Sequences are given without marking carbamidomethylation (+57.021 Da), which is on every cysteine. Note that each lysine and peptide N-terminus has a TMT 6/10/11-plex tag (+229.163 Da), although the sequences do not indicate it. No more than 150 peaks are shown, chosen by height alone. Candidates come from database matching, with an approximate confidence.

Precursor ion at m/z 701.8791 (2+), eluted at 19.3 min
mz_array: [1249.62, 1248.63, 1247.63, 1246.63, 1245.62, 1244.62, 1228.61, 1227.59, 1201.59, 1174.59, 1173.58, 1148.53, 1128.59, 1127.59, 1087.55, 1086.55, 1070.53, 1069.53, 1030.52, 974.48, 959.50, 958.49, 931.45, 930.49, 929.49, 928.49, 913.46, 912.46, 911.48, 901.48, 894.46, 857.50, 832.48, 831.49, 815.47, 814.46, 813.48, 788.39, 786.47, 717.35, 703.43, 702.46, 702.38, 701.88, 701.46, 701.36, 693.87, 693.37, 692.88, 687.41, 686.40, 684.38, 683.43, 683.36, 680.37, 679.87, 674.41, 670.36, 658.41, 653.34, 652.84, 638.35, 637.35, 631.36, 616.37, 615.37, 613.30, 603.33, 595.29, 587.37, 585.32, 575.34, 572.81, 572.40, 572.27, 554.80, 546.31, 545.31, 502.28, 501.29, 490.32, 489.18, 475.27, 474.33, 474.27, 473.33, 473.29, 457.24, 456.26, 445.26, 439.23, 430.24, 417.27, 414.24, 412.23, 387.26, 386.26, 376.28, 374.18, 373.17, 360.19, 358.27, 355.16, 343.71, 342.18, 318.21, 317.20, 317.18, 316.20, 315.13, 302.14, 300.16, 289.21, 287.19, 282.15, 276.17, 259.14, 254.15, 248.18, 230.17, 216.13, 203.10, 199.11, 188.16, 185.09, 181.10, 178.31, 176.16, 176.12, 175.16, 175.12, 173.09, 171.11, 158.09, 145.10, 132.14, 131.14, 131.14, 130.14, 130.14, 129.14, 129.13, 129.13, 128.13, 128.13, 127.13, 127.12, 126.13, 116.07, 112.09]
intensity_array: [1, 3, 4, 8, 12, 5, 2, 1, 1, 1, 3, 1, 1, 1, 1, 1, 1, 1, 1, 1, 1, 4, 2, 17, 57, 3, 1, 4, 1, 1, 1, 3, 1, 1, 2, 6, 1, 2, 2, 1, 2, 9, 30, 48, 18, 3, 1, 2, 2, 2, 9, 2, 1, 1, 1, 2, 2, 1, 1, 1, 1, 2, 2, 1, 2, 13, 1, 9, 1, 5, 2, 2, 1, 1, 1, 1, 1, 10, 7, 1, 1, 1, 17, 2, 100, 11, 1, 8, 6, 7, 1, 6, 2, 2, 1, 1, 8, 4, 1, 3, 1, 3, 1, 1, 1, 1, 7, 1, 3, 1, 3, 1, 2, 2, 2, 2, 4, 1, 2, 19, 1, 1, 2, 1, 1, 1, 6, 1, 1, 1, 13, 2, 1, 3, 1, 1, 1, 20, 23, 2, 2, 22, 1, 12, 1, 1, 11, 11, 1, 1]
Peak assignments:
  112.09 imm. R-17
  126.13 tag reporter
  127.12 tag reporter
  127.13 tag reporter
  128.13 tag reporter
  128.13 tag reporter
  129.13 tag reporter
  129.13 tag reporter
  129.14 tag reporter
  130.14 tag reporter
  130.14 tag reporter
  131.14 tag reporter
  131.14 tag reporter
  132.14 tag reporter 13C
  158.09 y1-17
  171.11 internal GL
  175.12 y1
  176.12 y1 13C
  181.10 internal PT-18
  185.09 internal TT-18
  199.11 internal PT
  203.10 internal TT
  230.17 tag ion
  259.14 y2-17
  276.17 y2
  282.15 internal PTT-18
  289.21 a1
  300.16 internal PTT
  315.13 internal AQD
  317.20 b1
  318.21 b1 13C
  360.19 y3-17
  417.27 a2
  445.26 b2
  456.26 y4-18
  457.24 y4-17
  474.27 y4
  475.27 y4 13C
  502.28 b3
  572.27 y5-17
  587.37 a4
  615.37 b4
  616.37 b4 13C
  658.41 a5
  686.40 b5
  687.41 b5 13C
  692.88 parent-18^2+
  693.37 parent-18^2+ 13C
  693.87 parent-18^2+ 13C2
  701.88 parent^2+
  702.38 parent^2+ 13C
  717.35 y6
  786.47 a6
  788.39 y7
  814.46 b6
  815.47 b6 13C
  901.48 y8
  911.48 b7-18
  912.46 b7-17
  929.49 b7
  930.49 b7 13C
  958.49 y9
  959.50 y9 13C
  1069.53 y10-17
  1070.53 y10-17 13C
  1086.55 y10
  1087.55 y10 13C
  1127.59 b9
  1128.59 b9 13C
Match: SQGLAQDPTTR, very high
Molecular formula: C55[13C]4H100N17[15N]O21; Monoisotopic mass: 1401.7415 Da; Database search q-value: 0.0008; Specificity: one end was not made by the enzyme; Order not shown by the fragments: P8-T9

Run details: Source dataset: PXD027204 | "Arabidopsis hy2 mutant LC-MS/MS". Taxonomy: Arabidopsis thaliana. The sample: strain: Col-4; material: seedlings; genotype: wild type; medium: half-strength Murashige and Skoog, 1% sucrose, agar; fraction: 5. Digest: trypsin. Which instrument and fragmentation? Orbitrap Fusion Lumos and HCD.